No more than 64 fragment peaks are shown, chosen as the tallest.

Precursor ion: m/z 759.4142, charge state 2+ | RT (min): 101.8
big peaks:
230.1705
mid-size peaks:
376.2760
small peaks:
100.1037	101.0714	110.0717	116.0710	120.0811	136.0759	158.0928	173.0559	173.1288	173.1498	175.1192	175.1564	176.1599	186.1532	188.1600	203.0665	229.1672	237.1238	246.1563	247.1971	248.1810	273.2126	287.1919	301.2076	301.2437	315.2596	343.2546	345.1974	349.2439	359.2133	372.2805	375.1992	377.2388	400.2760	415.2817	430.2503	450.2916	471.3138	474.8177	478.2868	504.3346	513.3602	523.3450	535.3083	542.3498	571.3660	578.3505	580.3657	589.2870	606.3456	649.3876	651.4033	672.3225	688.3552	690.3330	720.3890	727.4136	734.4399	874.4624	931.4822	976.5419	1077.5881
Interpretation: (tmt)-FTGANM(ox)AGFK(tmt), probability 99%
Modified residues: a TMT 6/10/11-plex tag on the N-terminus, oxidation on M6 and a TMT 6/10/11-plex tag on K10
Formula: C63[13C]8H110N14[15N]2O18S
Calculated monoisotopic mass: 1516.8114 Da
Precursor mass error: +1.6 ppm
Matched intensity: 48%
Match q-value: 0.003
From protein: Apple domain-containing protein (EMIHUDRAFT_97208, R1B7V8)
Position in protein: 197-206
Organism: Emiliania huxleyi
Peak identities:
230.1705	cleaved tag
376.2760	y1
377.2388	b1
727.4136	p-CH4SO 2+
349.2439	a1
580.3657	y3
535.3083	b3
120.0811	immonium F
651.4033	y4
720.3890	b5
606.3456	b4
478.2868	b2
578.3505	a4
976.5419	y8-CH4SO
523.3450	y2
931.4822	b8-CH4SO
1077.5881	y9-CH4SO
734.4399	y5-CH4SO
450.2916	a2
874.4624	b7-CH4SO

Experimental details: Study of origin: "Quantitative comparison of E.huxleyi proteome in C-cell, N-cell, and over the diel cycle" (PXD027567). The sample was obtained from Emiliania huxleyi. The proteins were cleaved with trypsin. Spectra from Q Exactive HF, fragmentation method HCD.